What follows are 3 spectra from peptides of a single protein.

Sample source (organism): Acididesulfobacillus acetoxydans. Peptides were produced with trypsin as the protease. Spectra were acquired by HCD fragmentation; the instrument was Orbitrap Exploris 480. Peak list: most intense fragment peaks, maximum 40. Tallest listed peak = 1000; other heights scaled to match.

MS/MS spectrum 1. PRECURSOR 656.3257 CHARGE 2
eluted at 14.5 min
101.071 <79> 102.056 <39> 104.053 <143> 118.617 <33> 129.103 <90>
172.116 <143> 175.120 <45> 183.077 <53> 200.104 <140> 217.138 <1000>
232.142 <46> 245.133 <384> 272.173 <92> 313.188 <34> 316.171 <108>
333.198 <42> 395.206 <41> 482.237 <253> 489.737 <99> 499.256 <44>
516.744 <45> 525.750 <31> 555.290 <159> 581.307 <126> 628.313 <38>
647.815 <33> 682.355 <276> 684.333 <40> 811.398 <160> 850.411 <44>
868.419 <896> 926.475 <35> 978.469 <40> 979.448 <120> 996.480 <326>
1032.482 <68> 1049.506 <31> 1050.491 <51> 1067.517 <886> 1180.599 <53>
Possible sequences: {"MIAQGETVSYGR": "99%"}
Fragment assignments: 101.071 = imm(Q); 102.056 = imm(E); 104.053 = imm(M); 175.120 = y1+; 200.104 = int AQ; 217.138 = a2+; 232.142 = y2+; 245.133 = b2+; 313.188 = int IAQ; 316.171 = b3+; 395.206 = y3+; 482.237 = y4+; 489.737 = y9-H2O++; 525.750 = y10-NH3++; 581.307 = y5+; 647.815 = parent-NH3++; 682.355 = y6+; 811.398 = y7+; 850.411 = y8-H2O+; 868.419 = y8+; 978.469 = y9-H2O+; 979.448 = y9-NH3+; 996.480 = y9+; 1049.506 = y10-H2O+; 1050.491 = y10-NH3+; 1067.517 = y10+; 1180.599 = y11+

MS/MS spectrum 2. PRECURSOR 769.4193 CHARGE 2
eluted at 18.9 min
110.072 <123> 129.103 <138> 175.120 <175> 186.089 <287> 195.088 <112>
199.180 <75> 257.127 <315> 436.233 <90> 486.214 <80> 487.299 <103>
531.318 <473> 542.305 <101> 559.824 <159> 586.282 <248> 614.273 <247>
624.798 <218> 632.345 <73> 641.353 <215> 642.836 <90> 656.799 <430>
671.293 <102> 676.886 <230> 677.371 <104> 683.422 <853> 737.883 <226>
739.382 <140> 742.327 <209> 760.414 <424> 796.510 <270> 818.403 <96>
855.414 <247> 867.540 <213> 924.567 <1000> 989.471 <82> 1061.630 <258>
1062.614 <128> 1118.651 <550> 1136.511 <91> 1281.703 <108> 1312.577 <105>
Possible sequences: {"ANAYGHGALPVAGALR": "99%"}
Fragment assignments: 110.072 = imm(H); 175.120 = y1+; 186.089 = b2+; 195.088 = int GH; 257.127 = b3+; 487.299 = y5+; 531.318 = y11++; 559.824 = y12++; 614.273 = b6+; 641.353 = y13++; 671.293 = b7+; 676.886 = y14++; 683.422 = y7+; 742.327 = b8+; 760.414 = parent-H2O++; 796.510 = y8+; 855.414 = b9+; 867.540 = y9+; 924.567 = y10+; 1061.630 = y11+; 1118.651 = y12+; 1281.703 = y13+

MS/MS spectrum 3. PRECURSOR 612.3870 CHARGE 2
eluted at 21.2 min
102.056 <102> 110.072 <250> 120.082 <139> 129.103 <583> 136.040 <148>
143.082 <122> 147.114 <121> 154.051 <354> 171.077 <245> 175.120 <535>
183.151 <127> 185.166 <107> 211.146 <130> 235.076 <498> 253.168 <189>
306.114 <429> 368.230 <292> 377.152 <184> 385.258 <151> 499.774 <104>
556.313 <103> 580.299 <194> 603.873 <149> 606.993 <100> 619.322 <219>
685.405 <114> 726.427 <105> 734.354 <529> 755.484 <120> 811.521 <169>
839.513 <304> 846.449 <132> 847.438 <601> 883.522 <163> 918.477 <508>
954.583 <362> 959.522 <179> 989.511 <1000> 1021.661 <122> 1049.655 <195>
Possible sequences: {"LRAQGLSIPLR": "99%"}
Fragment assignments: 175.120 = y1+; 253.168 = b2-NH3+; 368.230 = y3-NH3+; 385.258 = y3+; 603.873 = parent-NH3++; 726.427 = b7+; 755.484 = y7+; 811.521 = a8+; 839.513 = b8+; 954.583 = y9+; 1021.661 = a10+; 1049.655 = b10+
Likely also present: SM(ox)AAIDEAMLR [z=2] - 235.076 = b2+; 306.114 = b3+; 377.152 = b4+; 619.322 = y5+; 734.354 = y6+; 847.438 = y7+; 918.477 = y8+; 989.511 = y9+

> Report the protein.
Alanine racemase (DEACI_1339, A0A8S0XB27).

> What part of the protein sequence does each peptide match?
ANAYGHGALPVAGALR (37-52), LRAQGLSIPLR (188-198), MIAQGETVSYGR (253-264).

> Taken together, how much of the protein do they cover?
Of the 371 residues in the protein, the peptides cover 39, or 11%.